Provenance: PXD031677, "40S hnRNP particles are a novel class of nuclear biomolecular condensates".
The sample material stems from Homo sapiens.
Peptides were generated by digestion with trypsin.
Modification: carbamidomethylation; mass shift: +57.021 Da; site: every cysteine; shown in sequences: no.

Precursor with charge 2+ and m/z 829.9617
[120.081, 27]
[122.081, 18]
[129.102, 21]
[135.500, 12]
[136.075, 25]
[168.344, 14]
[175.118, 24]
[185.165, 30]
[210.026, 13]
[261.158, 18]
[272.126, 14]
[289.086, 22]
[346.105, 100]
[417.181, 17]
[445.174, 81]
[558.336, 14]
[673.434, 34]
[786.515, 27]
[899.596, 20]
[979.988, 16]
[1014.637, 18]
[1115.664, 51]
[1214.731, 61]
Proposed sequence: [Acetyl]-MDGVVTDLITVGLKR
ID confidence: 99%
Modified residues: acetylation on the N-terminus
Formula: C72H127N19O23S
Calculated monoisotopic mass: 1657.9073 Da
Bonds covered: 9 of 14
Protein: Polypyrimidine tract-binding protein 3 (PTBP3, O95758)
Protein's organism: Homo sapiens
Measured neutral mass: 1657.909 Da
Ions assigned:
175.12 y1
272.13 int. DGV
289.09 b2
346.11 b3
417.18 a4
445.17 b4
558.34 y10++
673.43 y6
786.52 y7
899.60 y8
1014.64 y9
1115.66 y10
1214.73 y11